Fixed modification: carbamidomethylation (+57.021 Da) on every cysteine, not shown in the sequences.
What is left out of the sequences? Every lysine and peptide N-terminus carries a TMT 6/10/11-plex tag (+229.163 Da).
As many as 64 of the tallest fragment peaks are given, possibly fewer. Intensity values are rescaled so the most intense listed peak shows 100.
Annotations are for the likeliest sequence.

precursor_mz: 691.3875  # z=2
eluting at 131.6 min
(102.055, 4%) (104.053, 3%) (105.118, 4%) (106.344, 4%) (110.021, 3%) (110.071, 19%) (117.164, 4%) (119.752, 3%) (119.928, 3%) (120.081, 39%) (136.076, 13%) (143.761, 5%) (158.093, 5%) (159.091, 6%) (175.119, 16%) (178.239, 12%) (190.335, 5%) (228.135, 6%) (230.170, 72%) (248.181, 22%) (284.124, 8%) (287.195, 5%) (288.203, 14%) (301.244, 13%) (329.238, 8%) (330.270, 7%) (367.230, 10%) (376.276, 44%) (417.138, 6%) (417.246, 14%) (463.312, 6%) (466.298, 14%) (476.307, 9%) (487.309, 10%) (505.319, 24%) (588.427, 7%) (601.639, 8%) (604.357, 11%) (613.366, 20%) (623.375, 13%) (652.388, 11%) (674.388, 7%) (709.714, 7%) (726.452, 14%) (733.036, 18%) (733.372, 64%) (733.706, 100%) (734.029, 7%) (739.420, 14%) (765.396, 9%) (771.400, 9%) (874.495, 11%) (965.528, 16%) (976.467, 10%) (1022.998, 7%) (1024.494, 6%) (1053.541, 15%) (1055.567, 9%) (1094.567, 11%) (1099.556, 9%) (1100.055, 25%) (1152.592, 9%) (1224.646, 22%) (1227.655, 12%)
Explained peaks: y1 at 175.12 | y2 at 288.20 | y3 at 417.25 | y8 at 1053.54 | b1 at 329.24 | b2 at 476.31 | b3 at 623.38 | b6 at 965.53 | b7 at 1094.57 | y1-NH3 at 158.09 | a1 at 301.24 | immonium E at 102.06 | immonium F at 120.08 | cleaved tag at 230.17
Matches:
#1 VFFINDELR | firm, 99%
Modifications: only the fixed ones; Formula: C62[13C]4H101N14[15N]O17; Calculated monoisotopic mass: 1380.7604 Da; Precursor error: +0.0 ppm; Matched intensity: 27%; From protein: Pleckstrin homology domain containing A7 (PLEKHA5, A0ABI7XND1); Protein's organism: Felis catus; Observed mass: 1380.760 Da
Apparently also in the isolation window: HVFIVDDFESFEK/3 at m/z 690.70, with y1 at 376.28 | b2 at 466.30 | y2 at 505.32 | b3 at 613.37 | y3 at 652.39 | b4 at 726.45 | y4 at 739.42 | b7 at 1055.57

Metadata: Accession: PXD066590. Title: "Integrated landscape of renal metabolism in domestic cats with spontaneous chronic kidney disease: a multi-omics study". The material is from Felis catus. Peptides were produced with trypsin as the protease. Analysis was carried out on Orbitrap Fusion Lumos.